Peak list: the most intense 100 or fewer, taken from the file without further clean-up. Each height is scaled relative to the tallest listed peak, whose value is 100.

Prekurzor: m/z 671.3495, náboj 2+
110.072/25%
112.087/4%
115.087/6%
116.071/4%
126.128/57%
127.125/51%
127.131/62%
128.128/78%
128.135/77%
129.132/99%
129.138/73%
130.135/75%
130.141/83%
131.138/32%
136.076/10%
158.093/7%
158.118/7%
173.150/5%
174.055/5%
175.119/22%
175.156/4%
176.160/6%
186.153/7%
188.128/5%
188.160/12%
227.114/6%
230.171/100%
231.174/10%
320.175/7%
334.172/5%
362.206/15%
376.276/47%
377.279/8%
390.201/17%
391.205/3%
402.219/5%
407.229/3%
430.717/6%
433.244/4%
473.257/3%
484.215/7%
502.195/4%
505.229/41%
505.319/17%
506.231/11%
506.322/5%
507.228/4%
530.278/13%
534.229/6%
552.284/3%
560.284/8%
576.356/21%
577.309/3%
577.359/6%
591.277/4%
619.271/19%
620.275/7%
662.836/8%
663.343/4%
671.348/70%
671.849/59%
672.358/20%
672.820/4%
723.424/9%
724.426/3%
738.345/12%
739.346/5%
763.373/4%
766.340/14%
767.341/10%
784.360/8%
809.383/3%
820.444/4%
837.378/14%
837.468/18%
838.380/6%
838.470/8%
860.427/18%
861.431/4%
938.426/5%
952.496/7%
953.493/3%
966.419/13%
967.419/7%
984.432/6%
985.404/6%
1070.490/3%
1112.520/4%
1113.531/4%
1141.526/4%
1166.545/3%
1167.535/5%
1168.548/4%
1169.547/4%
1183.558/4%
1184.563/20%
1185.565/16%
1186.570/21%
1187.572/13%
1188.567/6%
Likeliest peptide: (+229.16)-C(+57.02)DNFAEK(+229.16) (99%)
PTMs: a TMT 6/10/11-plex tag on the N-terminus, carbamidomethylation on C1 and a TMT 6/10/11-plex tag on K7
Calculated mass: 1340.6800 Da
Precursor error: +3.3 ppm
Intensity explained: 77%
Cleavages seen: 6 of 6
Observed mass: 1340.684 Da
Order not fixed by the main ion series: none
Annotated peaks:
* 126.128 = tag reporter
* 127.125 = tag reporter
* 127.131 = tag reporter
* 128.128 = tag reporter
* 128.135 = tag reporter
* 129.132 = tag reporter
* 129.138 = tag reporter
* 130.135 = tag reporter
* 130.141 = tag reporter
* 131.138 = tag reporter
* 230.171 = tag ion
* 231.174 = tag ion iso1
* 362.206 = a1+
* 376.276 = y1+
* 377.279 = y1+ iso1
* 390.201 = b1+
* 391.205 = b1+ iso1
* 505.229 = b2+
* 505.319 = y2+
* 506.231 = b2+ iso1
* 506.322 = y2+ iso1
* 576.356 = y3+
* 577.359 = y3+ iso1
* 591.277 = a3+
* 619.271 = b3+
* 620.275 = b3+ iso1
* 662.836 = parent-NH3++
* 663.343 = parent-NH3++ iso1
* 671.348 = parent++
* 671.849 = parent++ iso1
* 723.424 = y4+
* 724.426 = y4+ iso1
* 738.345 = a4+
* 739.346 = a4+ iso1
* 766.340 = b4+
* 767.341 = b4+ iso1
* 809.383 = a5+
* 820.444 = y5-NH3+
* 837.378 = b5+
* 837.468 = y5+
* 838.380 = b5+ iso1
* 838.470 = y5+ iso1
* 938.426 = a6+
* 952.496 = y6+
* 953.493 = y6+ iso1
* 966.419 = b6+
* 967.419 = b6+ iso1

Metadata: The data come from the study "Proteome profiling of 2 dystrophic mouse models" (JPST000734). Species: Mus musculus. Sample conditions: strain: C57BL/6 background; material: tibialis anterior muscle; health: mixed: healthy and Duchenne muscular dystrophy models; multiplexed genotypes: wild type, mdx, mdx52 (3 mice each); fraction: IEF fraction 39. The sample was digested using trypsin. The instrument in this experiment was Q Exactive; ions were fragmented by HCD.